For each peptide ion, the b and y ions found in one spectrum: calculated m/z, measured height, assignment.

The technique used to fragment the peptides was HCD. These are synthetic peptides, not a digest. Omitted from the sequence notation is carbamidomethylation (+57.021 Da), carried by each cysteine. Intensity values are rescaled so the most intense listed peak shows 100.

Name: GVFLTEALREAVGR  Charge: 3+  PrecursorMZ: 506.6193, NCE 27
681.38 / 100 [y12++]
551.30 / 78 [y10++]
607.85 / 49 [y11++]
500.78 / 11 [y9++]
304.17 / 10 [b3]
157.10 / 9 [b2]
436.26 / 4 [y8++]
672.37 / 4 [b13++]
400.74 / 2 [y7++]
417.25 / 1 [b4]
531.29 / 1 [y5]

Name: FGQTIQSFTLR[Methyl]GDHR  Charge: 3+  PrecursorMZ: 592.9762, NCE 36
312.18 / 100 [y2]
722.89 / 24 [y12++]
615.82 / 22 [y10++]
175.12 / 21 [y1]
815.43 / 21 [y14++]
672.36 / 19 [y11++]
551.79 / 10 [y9++]
205.10 / 9 [b2]
647.35 / 7 [b11++]
333.16 / 6 [b3]
786.92 / 6 [y13++]
434.20 / 3 [b4]
484.23 / 2 [y4]
434.74 / 1 [y7++]
508.28 / 1 [y8++]

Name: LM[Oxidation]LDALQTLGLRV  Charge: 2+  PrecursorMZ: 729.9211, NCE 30
1198.72 / 100 [y11]
261.13 / 70 [b2]
786.48 / 57 [y7]
1085.63 / 52 [y10]
899.57 / 40 [y8]
970.60 / 39 [y9]
658.42 / 34 [y6]
444.29 / 29 [y4]
557.38 / 14 [y5]
560.27 / 14 [b5]
489.24 / 12 [b4]
374.21 / 11 [b3]
274.19 / 10 [y2]
673.36 / 8 [b6]
387.27 / 3 [y3]
118.09 / 2 [y1]

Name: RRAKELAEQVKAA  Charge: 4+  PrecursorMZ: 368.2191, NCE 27
413.26 / 100 [b7++]
477.78 / 86 [b8++]
289.19 / 47 [y3]
388.26 / 34 [y4]
377.74 / 33 [b6++]
321.20 / 32 [b5++]
541.81 / 31 [b9++]
318.85 / 14 [b8+++]
516.31 / 14 [y5]
460.94 / 9 [b12+++]
591.34 / 9 [b10++]
161.09 / 8 [y2]
275.84 / 8 [b7+++]
256.67 / 7 [b4++]
361.54 / 6 [b9+++]
252.16 / 5 [b6+++]
645.36 / 5 [y6]
214.47 / 2 [b5+++]
258.66 / 2 [y5++]
194.63 / 1 [y4++]
384.25 / 1 [b3]